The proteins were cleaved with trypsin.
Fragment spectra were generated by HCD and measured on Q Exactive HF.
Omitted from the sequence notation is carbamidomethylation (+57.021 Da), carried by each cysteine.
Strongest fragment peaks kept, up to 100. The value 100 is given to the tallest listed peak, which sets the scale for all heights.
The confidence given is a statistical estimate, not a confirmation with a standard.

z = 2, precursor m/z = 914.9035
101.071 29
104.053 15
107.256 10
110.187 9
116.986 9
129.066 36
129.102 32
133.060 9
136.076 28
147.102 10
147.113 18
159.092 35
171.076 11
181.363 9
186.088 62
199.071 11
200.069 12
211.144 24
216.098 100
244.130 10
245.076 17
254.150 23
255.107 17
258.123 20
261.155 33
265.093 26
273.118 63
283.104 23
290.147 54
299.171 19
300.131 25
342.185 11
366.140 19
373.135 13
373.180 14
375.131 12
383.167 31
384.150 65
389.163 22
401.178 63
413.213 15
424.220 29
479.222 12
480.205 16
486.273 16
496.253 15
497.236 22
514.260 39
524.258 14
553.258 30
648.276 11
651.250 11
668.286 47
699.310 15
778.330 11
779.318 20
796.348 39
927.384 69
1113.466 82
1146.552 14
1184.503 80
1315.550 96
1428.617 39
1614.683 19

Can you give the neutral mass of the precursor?
1827.792 Da, from (m/z − 1.00728) × 2.

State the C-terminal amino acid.
K (lysine).

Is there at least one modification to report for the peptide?
None.

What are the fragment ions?
y1 +K: 147.113
y2 +N: 261.155
y3 +Y: 424.220
y4 +E: 553.258
y5 +D: 668.286
y6 +Q: 796.348
y7 +M: 927.384
y8 +W: 1113.466
y9 +A: 1184.503
y10 +M: 1315.550
y11 +I: 1428.617
b2 +TN: 216.098
b3 +G: 273.118
b4 +Q: 401.178
b5 +I: 514.260
y1-H2O: 129.102
y2-NH3: 244.130
y6-H2O: 778.330
y6-NH3: 779.318
b2-NH3: 199.071
b3-H2O: 255.107
b4-H2O: 383.167
b4-NH3: 384.150
b5-H2O: 496.253
b5-NH3: 497.236
b7-NH3: 699.310
a4: 373.180
int(GQ): 186.088
int(DE): 245.076
int(AW): 258.123
int(GQI): 299.171
int(NGQ): 300.131
int(QDE): 373.135
int(MQD): 375.131
int(MAW): 389.163
int(NGQI): 413.213
Q immonium: 101.071
M immonium: 104.053
Y immonium: 136.076
W immonium: 159.092

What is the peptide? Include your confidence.
* TNGQIMAWMQDEYNK [99%]

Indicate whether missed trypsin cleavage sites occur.
Missed cleavages: none.

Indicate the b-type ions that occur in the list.
b2, b3, b4 and b5.

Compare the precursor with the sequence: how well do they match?
The m/z calculates to 914.9033, so the error is +0.2 ppm.

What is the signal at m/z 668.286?
The ion at m/z 668.286 is y5, corresponding to the last 5 residues (DEYNK), charge 1+.